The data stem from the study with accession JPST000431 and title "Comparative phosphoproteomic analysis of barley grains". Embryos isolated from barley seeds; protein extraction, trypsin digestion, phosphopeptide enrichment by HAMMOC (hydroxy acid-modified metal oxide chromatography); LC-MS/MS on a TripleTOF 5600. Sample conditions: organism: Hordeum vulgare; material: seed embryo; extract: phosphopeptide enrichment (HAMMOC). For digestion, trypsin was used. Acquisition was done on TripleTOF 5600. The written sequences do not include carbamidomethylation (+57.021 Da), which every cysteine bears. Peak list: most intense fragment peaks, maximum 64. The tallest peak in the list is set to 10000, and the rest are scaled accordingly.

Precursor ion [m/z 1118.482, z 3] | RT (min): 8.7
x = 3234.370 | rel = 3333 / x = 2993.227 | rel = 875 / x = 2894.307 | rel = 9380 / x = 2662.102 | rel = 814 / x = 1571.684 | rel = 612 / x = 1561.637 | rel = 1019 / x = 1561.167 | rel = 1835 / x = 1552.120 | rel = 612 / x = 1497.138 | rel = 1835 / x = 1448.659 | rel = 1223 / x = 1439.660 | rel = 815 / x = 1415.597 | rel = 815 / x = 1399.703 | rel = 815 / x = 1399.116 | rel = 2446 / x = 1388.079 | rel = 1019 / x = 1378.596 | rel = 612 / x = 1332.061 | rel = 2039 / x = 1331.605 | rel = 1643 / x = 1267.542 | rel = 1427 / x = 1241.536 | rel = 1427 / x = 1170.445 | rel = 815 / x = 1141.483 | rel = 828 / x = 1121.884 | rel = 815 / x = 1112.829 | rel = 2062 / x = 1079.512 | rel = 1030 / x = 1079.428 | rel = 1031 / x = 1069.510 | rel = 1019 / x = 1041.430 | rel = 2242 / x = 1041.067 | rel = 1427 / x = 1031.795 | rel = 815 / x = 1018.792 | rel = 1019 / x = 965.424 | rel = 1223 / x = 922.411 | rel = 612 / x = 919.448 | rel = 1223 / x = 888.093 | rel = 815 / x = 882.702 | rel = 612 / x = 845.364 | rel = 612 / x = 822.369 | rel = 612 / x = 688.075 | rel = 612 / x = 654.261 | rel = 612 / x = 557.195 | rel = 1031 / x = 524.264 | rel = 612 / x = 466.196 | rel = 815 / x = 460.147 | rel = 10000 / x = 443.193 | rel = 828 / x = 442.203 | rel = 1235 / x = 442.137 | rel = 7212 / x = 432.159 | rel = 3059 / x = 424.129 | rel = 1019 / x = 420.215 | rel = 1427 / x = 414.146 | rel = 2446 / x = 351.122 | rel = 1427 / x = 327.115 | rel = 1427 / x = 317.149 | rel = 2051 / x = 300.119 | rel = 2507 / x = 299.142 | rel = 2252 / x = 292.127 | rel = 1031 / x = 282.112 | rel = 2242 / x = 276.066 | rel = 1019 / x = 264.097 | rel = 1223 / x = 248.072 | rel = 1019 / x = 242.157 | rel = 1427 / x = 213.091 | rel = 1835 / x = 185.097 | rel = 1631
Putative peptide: DPSCPPPQAYQHPNDVATHACSGNNNYQIT (good)
Modifications: only the fixed ones
Elemental formula: C140H205N43O50S2
Theoretical neutral mass: 3352.4262 Da
Observed mass: 3352.424 Da
Peptide ends: one end was not made by the enzyme
Stretches of unproven order: D1-P2, P7-Q11, P13-N26
What each peak is:
  524.264 y4
  1399.116 y25^2+
  2894.307 y26
  213.091 b2
  300.119 b3
  460.147 b4
  557.195 b5
  654.261 b6
  1241.536 b11
  1378.596 b12
  1415.597 b26^2+
  2993.227 b27
  1497.138 b27^2+
  1561.167 b28^2+
  3234.370 b29
  282.112 b3-H2O
  442.137 b4-H2O
  1571.684 b14-H2O
  1552.120 b28-H2O^2+
  432.159 a4
  1112.829 parent-NH3^3+
  248.072 internal SC